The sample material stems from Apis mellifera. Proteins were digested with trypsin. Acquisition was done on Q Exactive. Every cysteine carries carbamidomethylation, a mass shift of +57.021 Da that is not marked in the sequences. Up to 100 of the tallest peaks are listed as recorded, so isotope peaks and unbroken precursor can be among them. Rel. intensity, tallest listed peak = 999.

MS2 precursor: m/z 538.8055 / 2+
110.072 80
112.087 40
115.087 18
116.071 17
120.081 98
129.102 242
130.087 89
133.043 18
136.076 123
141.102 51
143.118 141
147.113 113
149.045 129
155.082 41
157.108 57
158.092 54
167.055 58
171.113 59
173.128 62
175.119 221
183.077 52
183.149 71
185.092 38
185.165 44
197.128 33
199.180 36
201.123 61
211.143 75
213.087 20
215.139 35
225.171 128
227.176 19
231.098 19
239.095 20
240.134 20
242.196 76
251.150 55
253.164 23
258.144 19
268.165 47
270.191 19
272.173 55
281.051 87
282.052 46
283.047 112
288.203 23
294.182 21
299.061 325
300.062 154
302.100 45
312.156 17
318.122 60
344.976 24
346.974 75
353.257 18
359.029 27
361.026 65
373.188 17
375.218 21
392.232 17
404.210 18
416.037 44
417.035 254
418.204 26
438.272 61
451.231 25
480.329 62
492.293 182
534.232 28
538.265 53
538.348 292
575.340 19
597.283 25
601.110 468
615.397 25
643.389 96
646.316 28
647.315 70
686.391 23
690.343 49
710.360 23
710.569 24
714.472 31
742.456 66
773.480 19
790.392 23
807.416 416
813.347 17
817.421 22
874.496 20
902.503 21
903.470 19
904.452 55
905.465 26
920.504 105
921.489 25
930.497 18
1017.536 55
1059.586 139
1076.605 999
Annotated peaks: precursor 1076.605; y6 807.416; y1 175.119; Imm-Y 136.076; y7 920.504; b5 643.389; a2 242.196; b6 742.456; b4 480.329; y2-NH3 318.122; y1-H2O 157.108; y1-NH3 158.092; Imm-R-NH3 112.087; a5 615.397; y4 597.283; y6-NH3 790.392; y5 710.360; b2-NH3 253.164; b7 902.503; a7 874.496; b2 270.191; y7-NH3 903.470; y6++ 404.210; Imm-C(cam) 133.043
Matches:
- RIPLYVCR (prob. 99%)
Modifications: only the fixed ones; Chemical formula: C48H81N15O11S; Precursor error: +0.4 ppm; Matched intensity: 33%; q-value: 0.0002